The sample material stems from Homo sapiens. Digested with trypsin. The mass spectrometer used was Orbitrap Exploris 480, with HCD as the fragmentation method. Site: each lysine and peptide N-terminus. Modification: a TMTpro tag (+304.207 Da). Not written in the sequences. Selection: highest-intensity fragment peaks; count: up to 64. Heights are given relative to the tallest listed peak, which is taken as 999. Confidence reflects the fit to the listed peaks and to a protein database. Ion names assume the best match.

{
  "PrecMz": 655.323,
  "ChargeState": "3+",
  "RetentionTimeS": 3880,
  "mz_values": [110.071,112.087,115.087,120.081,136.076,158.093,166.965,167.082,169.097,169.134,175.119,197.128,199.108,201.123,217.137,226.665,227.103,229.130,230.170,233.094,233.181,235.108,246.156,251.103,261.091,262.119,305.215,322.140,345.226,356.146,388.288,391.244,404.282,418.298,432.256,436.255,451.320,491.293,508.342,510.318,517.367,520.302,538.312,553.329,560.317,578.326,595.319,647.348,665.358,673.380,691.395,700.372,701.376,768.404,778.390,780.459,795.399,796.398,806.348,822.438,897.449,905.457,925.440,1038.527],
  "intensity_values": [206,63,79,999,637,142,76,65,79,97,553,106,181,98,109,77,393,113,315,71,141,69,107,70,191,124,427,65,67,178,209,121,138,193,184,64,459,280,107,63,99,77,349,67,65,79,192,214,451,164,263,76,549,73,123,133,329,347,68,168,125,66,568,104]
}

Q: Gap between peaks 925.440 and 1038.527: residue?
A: The gap is 113.087, which matches leucine or isoleucine (L/I), residue mass 113.084.

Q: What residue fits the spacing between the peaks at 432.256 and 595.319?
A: The distance between the peaks is 163.063, which fits the residue mass of tyrosine (Y), 163.063.

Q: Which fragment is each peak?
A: immonium R-NH3 (112.087), immonium Y (136.076), y1-NH3 (158.093), y1 (175.119), y2-NH3 (229.130), y2 (246.156), cleaved tag (305.215), internal AYS (322.140), y3 (345.226), y4 (432.256), b1 (491.293), b2-H2O (560.317), b2 (578.326), y5 (595.319), b3-H2O (647.348), b3 (665.358), a4 (768.404), b4-H2O (778.390), y7 (795.399), b4 (796.398), a5 (897.449), b5 (925.440), b6 (1038.527)

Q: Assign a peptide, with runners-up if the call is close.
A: WSSMEIMEAYSVAR [confident, 99%]

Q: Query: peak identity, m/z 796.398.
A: m/z 796.398 = b4; the first 4 residues (WSSM), charge 1+.

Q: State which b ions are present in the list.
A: b1, b2, b3, b4, b5 and b6.

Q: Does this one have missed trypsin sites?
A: Count: 0.